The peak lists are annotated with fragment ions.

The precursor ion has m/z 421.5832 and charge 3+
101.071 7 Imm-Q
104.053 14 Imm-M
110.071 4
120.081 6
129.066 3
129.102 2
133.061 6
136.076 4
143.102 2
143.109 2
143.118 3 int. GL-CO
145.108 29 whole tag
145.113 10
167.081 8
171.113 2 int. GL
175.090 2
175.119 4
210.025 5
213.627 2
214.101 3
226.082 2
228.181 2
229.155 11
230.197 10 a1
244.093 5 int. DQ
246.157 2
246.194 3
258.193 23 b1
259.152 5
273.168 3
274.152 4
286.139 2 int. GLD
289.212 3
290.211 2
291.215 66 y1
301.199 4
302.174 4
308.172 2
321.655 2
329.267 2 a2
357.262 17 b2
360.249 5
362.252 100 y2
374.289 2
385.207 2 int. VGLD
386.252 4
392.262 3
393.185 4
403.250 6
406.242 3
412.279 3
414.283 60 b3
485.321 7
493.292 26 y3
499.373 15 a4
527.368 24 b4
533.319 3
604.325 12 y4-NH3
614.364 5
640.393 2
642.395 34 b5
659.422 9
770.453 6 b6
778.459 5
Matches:
#1 (itraq4)-IVGLDQMAK(itraq4) [99%]
Mods: an iTRAQ 4-plex tag on the N-terminus and an iTRAQ 4-plex tag on K9; Calculated monoisotopic mass: 1261.7308 Da; Mass error: -2.4 ppm; Cleavages seen: 8 of 8; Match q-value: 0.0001; Protein match: Myosin-11 (Myh11, O08638); Location: 625-633; Taxon: Mus musculus; Residues whose order the peaks leave open: none

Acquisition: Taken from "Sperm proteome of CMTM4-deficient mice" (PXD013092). Taxonomy: Mus musculus. The protease here was trypsin. The mass spectrometer used for acquisition was Q Exactive.